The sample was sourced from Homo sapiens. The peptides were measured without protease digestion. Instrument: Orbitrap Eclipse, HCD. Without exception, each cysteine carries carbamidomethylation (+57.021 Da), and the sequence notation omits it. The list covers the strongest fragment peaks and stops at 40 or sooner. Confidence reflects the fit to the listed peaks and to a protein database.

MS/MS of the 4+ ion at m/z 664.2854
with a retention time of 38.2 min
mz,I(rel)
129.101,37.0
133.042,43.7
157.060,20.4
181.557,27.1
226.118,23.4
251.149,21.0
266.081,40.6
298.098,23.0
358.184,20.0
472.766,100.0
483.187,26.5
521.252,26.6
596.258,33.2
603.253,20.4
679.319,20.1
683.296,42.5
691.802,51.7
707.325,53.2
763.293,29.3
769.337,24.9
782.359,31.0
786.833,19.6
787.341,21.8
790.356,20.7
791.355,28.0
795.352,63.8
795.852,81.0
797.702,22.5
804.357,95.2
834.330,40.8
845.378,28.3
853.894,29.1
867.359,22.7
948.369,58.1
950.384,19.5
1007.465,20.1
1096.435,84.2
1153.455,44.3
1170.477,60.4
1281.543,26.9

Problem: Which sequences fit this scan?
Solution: NSRYWCNDGKTPGAVNACHLSCS - 0.99

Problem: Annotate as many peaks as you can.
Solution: C(cam) immonium = 133.042, internal-PGA = 226.118, internal-HL = 251.149, y(2)+ = 266.081, internal-CH = 298.098, b(3)+ = 358.184, b(4)+ = 521.252, y(5)+ = 603.253, b(11)-NH3++ = 683.296, b(11)++ = 691.802, b(5)+ = 707.325, y(6)+ = 763.293, b(14)-H2O++ = 795.352, b(14)-NH3++ = 795.852, b(14)++ = 804.357, y(7)+ = 834.330, b(15)-NH3++ = 845.378, b(15)++ = 853.894, b(6)+ = 867.359, y(8)+ = 948.369, b(8)+ = 1096.435, b(9)+ = 1153.455, b(10)+ = 1281.543